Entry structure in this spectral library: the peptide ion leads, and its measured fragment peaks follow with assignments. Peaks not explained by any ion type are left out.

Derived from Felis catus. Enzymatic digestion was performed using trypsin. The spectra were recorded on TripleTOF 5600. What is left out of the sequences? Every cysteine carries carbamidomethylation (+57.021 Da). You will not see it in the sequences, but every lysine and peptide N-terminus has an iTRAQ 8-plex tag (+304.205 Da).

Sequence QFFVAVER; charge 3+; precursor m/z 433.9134
112.086	90	immonium R-NH3
158.092	193	y1-NH3+
175.118	999	y1+
287.135	216	y2-NH3+
304.162	144	y2+
386.199	92	y3-NH3+
403.223	240	y3+
405.273	215	a1+
457.239	63	y4-NH3+
474.265	983	y4+
552.334	381	a2+
573.331	689	y5+
580.343	424	b2+
720.416	96	y6+
727.397	107	b3+
867.459	99	y7+
Match confidence: almost certain

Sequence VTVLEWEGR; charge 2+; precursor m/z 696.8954
175.117	151	y1+
404.274	311	b1+
505.326	82	b2+
547.271	128	y4+
586.380	71	b3-H2O+
604.399	75	b3+
658.298	75	y5-H2O+
789.390	144	y6+
818.527	64	a5+
846.525	191	b5+
888.471	151	y7+
989.513	678	y8+
1161.669	98	b7+
1392.774	999	prec+
Match confidence: almost certain

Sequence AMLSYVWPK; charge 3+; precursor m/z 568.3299
305.211	345	cleaved tag
376.250	757	b1+
451.316	999	y1+
507.286	565	b2+
548.370	659	y2+
620.369	322	b3+
707.399	378	b4+
852.461	122	b5-H2O+
870.462	201	b5+
969.532	140	b6+
Match confidence: almost certain

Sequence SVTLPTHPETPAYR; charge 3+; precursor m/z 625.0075
110.072	999	immonium H
136.074	158	immonium Y
158.092	111	y1-NH3+
169.097	86	int. PA
175.120	264	y1+
199.109	183	int. PT
227.103	197	int. PE
235.118	93	int. HP
305.214	86	cleaved tag
321.153	67	y2-NH3+
328.151	124	int. PET
392.240	280	b1+
463.310	77	a2+
473.302	94	b2-H2O+
489.247	247	y4-NH3+
491.316	271	b2+
506.275	278	y4+
564.360	86	a3+
574.345	340	b3-H2O+
592.364	407	b3+
607.320	412	y5+
687.430	153	b4-H2O+
705.444	351	b4+
736.373	171	y6+
802.492	74	b5+
816.389	87	y7-NH3+
833.419	74	y7+
885.538	154	b6-H2O+
903.556	114	b6+
952.482	74	y8-H2O+
970.487	84	y8+
1168.563	120	y10+
Match confidence: almost certain